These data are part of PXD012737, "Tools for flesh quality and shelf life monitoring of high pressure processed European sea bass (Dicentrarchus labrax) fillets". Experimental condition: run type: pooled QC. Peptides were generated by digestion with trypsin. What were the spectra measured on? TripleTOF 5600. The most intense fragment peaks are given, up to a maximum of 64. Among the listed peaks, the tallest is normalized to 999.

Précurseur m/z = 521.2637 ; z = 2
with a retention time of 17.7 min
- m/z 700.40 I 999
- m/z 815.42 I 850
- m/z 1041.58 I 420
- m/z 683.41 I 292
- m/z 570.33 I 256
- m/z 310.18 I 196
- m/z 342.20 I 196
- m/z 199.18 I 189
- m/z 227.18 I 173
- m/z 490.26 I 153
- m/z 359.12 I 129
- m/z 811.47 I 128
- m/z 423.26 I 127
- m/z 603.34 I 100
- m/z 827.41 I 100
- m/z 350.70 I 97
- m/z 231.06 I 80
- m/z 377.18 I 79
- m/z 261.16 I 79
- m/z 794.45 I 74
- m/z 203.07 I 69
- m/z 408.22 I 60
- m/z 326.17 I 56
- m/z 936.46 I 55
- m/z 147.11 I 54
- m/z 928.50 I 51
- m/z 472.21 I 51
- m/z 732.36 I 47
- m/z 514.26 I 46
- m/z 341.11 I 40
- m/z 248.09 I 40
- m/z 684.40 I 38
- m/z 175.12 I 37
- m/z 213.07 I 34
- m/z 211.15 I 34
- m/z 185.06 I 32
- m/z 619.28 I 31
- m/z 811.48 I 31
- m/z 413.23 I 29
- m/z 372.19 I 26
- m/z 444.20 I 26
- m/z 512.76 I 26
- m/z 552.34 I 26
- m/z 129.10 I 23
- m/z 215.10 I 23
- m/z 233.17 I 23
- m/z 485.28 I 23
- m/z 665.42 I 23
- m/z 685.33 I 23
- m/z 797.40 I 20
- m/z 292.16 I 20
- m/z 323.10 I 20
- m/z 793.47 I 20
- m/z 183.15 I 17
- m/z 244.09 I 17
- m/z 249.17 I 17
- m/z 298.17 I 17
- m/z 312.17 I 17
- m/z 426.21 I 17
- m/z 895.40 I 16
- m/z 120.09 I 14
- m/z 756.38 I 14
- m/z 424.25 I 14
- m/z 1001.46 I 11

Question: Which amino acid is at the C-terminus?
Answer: The residue is lysine (K).

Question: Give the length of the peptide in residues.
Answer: The peptide is 8 residues long.

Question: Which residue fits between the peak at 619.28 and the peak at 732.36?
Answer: A residue mass of 113.08, that of leucine or isoleucine (L/I), matches the observed gap of 113.08.

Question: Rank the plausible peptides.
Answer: DDQLFLYK (0.99)

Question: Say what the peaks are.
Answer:
- 147.11: y(1)
- 310.18: y(2)
- 423.26: y(3)
- 570.33: y(4)
- 683.41: y(5)
- 342.20: y(5)^2
- 811.47: y(6)
- 231.06: b(2)
- 359.12: b(3)
- 472.21: b(4)
- 619.28: b(5)
- 732.36: b(6)
- 129.10: y(1)-H2O
- 794.45: y(6)-NH3
- 341.11: b(3)-H2O
- 203.07: a(2)
- 512.76: precursor-NH3^2

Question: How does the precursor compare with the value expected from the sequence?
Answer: The error is -4.8 ppm relative to the theoretical m/z of 521.2662.